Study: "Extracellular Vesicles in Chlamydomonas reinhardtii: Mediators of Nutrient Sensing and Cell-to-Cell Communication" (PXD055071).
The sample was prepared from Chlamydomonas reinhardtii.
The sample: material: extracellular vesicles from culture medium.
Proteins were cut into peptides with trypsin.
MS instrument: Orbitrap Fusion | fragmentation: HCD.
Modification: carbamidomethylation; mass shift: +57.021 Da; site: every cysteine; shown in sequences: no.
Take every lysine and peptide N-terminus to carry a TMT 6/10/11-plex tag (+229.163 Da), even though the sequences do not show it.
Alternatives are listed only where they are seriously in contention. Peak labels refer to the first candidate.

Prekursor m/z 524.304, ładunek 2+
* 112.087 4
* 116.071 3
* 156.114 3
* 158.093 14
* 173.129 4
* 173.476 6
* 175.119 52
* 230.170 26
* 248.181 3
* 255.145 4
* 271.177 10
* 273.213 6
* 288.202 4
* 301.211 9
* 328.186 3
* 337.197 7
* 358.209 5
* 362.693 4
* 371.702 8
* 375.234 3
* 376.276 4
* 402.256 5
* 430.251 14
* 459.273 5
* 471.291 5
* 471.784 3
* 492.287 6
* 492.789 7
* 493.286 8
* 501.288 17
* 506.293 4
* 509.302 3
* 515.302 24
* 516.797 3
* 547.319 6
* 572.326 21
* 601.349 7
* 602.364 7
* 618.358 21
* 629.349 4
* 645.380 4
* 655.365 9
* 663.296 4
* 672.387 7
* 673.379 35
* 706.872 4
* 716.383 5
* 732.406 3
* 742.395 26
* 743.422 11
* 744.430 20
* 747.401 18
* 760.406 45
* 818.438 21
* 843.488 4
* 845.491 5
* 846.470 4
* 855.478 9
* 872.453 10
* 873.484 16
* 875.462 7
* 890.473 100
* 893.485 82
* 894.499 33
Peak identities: immonium R-17 112.09 | y1-17 158.09 | y1 175.12 | cleaved tag 230.17 | y2-17 271.18 | a1 273.21 | y2 288.20 | b1 301.21 | y3-17 358.21 | y3 375.23 | a2 402.26 | b2 430.25 | b3 501.29 | precursor-18^2 515.30 | y5 547.32 | b4 572.33 | y6 618.36 | a5 645.38 | b5-18 655.37 | b5 673.38 | a6 732.41 | b6-18 742.40 | y7 747.40 | b6 760.41 | a7 845.49 | b7-18 855.48 | b7 873.48
Best hit: AEAATSLR - 0.99
PTMs: only the fixed ones
Cleavages seen: 7 of 7
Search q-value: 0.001
Source protein: Peptidase S8/S53 domain-containing protein (CHLRE_03g145827v5, A0A2K3DVD5)
Protein positions: 1089-1096
Protein's organism: Chlamydomonas reinhardtii
Measured neutral mass: 1046.593 Da
Order taken from the database: none